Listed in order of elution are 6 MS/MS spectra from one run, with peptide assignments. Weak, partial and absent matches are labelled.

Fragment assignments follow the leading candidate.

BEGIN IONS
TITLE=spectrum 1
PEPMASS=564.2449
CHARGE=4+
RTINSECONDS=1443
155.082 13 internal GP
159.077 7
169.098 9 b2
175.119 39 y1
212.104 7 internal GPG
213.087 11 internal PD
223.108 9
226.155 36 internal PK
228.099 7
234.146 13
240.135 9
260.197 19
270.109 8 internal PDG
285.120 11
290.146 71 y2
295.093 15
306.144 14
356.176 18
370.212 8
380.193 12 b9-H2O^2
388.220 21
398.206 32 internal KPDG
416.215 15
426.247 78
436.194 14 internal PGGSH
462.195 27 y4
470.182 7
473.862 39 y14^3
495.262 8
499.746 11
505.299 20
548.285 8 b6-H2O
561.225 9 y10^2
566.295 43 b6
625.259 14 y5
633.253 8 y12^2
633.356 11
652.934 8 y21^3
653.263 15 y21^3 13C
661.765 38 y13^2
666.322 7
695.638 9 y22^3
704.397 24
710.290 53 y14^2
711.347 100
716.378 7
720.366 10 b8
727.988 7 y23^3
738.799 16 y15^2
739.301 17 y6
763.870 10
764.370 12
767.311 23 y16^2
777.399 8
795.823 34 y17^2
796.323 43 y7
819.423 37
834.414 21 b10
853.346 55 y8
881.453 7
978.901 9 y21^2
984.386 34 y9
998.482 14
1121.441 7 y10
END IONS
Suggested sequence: APKPDGPGGGPGGSHMGGNYGDDR as its M+1 isotope, probability 90%

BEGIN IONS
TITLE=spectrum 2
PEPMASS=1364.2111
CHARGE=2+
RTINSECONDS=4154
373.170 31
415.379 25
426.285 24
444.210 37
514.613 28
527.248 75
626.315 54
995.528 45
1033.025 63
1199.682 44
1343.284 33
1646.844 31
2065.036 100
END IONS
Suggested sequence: none found

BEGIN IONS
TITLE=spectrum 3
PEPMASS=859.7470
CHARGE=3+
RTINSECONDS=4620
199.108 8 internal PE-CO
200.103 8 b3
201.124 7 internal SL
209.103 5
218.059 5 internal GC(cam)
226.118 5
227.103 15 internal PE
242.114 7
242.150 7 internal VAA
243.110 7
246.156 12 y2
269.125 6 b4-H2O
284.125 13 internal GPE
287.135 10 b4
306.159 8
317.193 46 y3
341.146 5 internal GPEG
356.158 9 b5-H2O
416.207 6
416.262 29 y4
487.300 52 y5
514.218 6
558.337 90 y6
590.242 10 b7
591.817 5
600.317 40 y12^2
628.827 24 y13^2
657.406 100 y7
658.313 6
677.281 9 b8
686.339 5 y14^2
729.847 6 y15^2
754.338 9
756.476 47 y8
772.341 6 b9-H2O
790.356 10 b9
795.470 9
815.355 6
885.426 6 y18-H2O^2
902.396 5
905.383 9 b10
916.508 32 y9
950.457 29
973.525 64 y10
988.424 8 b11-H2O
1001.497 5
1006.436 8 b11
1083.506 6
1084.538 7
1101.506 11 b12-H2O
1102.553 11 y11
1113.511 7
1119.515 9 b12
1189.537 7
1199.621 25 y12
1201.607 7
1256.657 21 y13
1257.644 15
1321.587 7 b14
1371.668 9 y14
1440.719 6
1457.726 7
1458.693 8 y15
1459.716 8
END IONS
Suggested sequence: GAASSTDSLDTLSN(deam)GPEGC(cam)VVAAVAAR, probability 98%

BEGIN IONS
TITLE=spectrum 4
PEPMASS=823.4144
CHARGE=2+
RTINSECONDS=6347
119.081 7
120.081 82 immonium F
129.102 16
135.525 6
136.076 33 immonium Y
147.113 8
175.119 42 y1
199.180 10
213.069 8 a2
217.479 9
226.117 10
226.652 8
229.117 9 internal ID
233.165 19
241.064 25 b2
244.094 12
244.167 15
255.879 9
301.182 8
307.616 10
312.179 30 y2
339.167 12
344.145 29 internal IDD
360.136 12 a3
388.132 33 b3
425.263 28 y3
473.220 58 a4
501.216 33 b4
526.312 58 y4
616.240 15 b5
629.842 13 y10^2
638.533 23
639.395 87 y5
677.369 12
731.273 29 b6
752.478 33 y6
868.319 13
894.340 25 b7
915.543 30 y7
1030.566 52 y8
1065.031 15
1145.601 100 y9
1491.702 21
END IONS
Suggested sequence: C(pyrocam)PFIDDYILTLHR, probability 75%; or other, probability 25%

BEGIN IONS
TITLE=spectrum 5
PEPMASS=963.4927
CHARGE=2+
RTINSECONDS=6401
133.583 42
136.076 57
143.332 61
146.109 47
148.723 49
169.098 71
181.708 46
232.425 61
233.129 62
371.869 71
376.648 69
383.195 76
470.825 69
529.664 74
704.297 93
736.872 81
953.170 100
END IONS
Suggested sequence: no peptide assigned

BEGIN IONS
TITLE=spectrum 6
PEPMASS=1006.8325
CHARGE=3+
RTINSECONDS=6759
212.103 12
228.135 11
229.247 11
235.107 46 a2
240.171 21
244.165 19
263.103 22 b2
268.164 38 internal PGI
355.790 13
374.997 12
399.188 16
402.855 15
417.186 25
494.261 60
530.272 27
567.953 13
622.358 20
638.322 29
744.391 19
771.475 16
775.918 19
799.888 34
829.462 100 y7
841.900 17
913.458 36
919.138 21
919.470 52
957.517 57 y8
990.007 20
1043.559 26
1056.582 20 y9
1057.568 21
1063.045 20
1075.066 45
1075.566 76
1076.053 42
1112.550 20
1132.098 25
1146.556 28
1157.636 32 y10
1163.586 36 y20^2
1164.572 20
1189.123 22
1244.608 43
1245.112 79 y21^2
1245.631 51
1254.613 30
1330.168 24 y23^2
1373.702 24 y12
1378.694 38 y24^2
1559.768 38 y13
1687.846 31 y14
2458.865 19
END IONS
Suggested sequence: DFPGIYTTIN(deam)AHQWSETVQPIMEALR, probability 45%; or DFPGIYTTINAHQ(deam)WSETVQPIMEALR, probability 40%; or other, probability 15%
Positional isomers that this scan does not fully resolve.

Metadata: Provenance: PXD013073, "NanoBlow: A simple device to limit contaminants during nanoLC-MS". Sample source (organism): Mus musculus. Recorded for this sample: material: brain tryptic digest; dose: 100 ng peptide injected. The sample was digested using trypsin. Instrument: Q Exactive (fragmentation by HCD).